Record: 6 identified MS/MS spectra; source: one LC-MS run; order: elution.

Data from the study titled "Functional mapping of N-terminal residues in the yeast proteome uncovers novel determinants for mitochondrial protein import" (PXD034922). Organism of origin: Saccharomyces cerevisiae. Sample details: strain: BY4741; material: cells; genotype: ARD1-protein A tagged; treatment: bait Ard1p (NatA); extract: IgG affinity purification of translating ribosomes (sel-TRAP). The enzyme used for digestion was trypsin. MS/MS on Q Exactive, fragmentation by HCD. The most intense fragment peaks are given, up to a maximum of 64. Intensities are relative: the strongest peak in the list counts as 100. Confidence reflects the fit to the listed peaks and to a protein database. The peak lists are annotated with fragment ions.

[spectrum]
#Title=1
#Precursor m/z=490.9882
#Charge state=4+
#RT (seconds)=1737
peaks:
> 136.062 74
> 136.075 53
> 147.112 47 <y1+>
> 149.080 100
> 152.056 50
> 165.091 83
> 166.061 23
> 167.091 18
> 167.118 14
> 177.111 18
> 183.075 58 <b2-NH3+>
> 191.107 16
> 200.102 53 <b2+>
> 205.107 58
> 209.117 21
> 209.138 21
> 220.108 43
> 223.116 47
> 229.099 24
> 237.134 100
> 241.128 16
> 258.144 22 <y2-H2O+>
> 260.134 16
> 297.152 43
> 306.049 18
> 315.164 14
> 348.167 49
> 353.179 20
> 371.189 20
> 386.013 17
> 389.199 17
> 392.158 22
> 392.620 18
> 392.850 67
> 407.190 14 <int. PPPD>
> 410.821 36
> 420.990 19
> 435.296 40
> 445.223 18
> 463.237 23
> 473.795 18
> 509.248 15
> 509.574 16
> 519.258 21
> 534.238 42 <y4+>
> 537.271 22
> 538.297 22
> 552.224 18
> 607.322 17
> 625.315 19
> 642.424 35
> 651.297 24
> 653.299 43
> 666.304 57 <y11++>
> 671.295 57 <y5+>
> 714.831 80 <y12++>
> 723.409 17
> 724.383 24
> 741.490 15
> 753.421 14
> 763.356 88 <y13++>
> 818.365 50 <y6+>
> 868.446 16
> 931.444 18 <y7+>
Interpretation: AQVHPPPDSTLFHEEEK (0.99)

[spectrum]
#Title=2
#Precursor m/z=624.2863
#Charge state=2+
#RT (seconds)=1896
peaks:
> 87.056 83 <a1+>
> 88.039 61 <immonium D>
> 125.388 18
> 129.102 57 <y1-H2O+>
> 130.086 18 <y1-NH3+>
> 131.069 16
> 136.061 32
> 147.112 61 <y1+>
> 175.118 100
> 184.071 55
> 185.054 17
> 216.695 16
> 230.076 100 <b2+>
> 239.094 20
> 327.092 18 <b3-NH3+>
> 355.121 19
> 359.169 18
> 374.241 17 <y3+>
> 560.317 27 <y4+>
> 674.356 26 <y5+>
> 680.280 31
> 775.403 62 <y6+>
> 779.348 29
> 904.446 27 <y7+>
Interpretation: NDNETNWNLK (0.99)

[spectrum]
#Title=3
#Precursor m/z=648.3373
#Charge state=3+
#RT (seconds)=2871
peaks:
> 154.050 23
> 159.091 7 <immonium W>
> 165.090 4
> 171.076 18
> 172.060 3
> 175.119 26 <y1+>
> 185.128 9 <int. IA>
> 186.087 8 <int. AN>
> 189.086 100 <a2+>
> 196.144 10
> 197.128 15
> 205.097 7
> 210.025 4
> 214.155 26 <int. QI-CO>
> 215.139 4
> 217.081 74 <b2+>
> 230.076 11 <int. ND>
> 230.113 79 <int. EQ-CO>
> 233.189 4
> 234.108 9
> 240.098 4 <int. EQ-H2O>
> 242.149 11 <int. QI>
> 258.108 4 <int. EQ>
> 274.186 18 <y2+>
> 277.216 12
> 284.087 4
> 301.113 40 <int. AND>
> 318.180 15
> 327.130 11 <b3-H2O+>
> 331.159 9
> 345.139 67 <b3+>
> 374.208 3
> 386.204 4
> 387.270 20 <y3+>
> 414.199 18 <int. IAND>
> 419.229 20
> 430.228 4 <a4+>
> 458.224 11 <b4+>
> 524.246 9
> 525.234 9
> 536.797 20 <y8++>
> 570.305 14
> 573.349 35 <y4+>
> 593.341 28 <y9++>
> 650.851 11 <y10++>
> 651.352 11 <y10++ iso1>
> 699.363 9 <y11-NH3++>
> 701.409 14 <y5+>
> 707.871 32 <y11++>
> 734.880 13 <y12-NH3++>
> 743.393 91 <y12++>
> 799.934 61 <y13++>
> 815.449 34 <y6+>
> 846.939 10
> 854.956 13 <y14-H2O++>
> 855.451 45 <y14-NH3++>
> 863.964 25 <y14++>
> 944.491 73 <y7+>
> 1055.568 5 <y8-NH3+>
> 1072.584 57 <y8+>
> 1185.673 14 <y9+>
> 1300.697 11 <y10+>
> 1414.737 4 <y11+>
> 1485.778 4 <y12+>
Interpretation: SEQIANDIKENQWLVR (0.99)

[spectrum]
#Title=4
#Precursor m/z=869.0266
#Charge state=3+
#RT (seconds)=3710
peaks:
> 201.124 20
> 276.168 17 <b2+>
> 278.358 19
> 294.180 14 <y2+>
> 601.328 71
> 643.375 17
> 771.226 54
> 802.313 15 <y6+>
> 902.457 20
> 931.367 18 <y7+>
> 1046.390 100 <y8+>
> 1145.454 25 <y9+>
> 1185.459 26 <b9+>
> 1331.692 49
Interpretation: FKEMFEDEEFQVDEDDYDFK (0.90)

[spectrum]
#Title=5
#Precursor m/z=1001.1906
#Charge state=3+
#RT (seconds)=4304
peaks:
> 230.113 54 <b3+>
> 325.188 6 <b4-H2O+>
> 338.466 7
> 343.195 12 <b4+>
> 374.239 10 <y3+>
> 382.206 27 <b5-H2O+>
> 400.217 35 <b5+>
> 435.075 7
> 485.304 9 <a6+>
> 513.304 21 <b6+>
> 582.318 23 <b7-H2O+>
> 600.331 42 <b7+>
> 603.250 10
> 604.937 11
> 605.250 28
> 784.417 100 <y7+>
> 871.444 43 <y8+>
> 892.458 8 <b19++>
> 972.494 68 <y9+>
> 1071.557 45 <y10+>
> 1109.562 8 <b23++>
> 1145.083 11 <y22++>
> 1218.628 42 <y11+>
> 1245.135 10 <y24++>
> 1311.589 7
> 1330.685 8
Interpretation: SAALGISIAAAVSHGYSNIFVTSPSPENLK (0.90)

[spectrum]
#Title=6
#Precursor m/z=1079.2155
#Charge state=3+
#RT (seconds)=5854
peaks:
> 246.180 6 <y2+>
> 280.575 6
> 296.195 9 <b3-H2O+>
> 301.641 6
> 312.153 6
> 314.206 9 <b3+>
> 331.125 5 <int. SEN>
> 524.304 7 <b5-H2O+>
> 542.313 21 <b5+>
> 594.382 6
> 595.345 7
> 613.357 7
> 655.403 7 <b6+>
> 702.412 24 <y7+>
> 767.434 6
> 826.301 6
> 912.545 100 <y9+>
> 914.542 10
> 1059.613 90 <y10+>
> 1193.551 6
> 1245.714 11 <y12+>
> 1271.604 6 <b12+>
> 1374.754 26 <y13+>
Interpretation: ISLLDLADNDSNFSENIESVFPLGSALQVK (0.90)